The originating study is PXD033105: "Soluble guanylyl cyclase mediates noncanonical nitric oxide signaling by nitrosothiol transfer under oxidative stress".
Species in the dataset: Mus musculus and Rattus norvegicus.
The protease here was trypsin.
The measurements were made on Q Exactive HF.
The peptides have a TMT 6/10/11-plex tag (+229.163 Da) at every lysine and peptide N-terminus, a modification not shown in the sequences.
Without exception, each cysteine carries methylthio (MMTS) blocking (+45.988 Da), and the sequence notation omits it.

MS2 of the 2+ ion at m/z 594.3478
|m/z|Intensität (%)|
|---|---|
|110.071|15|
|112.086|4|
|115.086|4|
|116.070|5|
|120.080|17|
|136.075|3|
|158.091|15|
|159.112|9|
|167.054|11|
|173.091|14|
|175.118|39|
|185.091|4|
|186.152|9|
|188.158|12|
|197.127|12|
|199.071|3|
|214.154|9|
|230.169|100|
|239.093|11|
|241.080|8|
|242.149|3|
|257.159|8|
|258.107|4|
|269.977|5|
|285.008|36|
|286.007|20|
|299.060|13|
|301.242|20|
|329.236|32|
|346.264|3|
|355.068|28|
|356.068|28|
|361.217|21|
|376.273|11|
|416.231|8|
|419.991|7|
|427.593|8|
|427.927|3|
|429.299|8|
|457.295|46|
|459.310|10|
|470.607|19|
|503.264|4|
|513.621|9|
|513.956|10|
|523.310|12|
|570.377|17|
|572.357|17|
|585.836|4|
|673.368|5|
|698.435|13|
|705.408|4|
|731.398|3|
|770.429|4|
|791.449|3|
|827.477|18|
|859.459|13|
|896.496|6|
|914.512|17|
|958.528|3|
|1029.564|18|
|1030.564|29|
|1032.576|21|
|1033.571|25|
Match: VQIQESVR
Est. probability: 0.99
Other contenders: nothing close
Modifications: only the fixed ones; Chemical formula: C48[13C]4H91N14[15N]O16; Share of listed intensity explained: 43%; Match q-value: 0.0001; Neutral mass: 1186.681 Da
Ion assignments: immonium R-17 = 112.09; y1-17 = 158.09; y1 = 175.12; intact tag = 230.17; y2-17 = 257.16; a1 = 301.24; b1 = 329.24; y3 = 361.22; a2 = 429.30; b2 = 457.30; b3 = 570.38; precursor-17^2 = 585.84; b4 = 698.44; y6 = 731.40; b5 = 827.48; y7 = 859.46; b6-18 = 896.50; b6 = 914.51